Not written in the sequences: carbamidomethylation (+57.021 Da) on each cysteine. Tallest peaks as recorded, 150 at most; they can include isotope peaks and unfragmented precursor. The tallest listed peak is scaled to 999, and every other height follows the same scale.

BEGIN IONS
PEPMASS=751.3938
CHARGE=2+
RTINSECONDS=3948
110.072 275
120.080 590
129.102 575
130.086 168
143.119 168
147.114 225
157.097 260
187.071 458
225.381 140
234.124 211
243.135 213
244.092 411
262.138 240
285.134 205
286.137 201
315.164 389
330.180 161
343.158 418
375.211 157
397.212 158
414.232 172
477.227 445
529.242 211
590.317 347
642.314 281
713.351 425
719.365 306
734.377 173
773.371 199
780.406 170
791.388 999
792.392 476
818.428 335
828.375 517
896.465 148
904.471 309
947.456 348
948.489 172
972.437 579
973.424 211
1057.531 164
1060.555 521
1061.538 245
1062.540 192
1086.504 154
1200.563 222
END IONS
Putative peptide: VGEGVLEVETNLDK [confident, 99%]
Calculated monoisotopic mass: 1500.7672 Da
Intensity explained: 30%
Bonds covered: 9 of 13
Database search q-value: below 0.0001
Protein: Galactose-1-phosphate uridylyltransferase 2 (galT2, Q97NZ7)
Protein positions: 33-46
Organism: Streptococcus pneumoniae
Stretches of unproven order: V1-G2, E3-G4, T10-L12
Matched peaks: 129.102 a2+, 130.086 y1-NH3+, 147.114 y1+, 157.097 b2+, 244.092 internal GEG, 262.138 y2+, 343.158 b4+, 590.317 y5+, 719.365 y6+, 818.428 y7+, 947.456 y8+, 1060.555 y9+

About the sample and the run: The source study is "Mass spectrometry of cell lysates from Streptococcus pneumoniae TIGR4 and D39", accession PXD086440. The study covers Streptococcus pneumoniae TIGR4 and Streptococcus pneumoniae D39. Sample conditions: strain: TIGR4; genotype: wild type; material: cell lysate; extract: size-exclusion fractions 4-5, >10 kDa, SDS-PAGE band. Digestion of the proteins employed trypsin. Recorded on Q Exactive HF.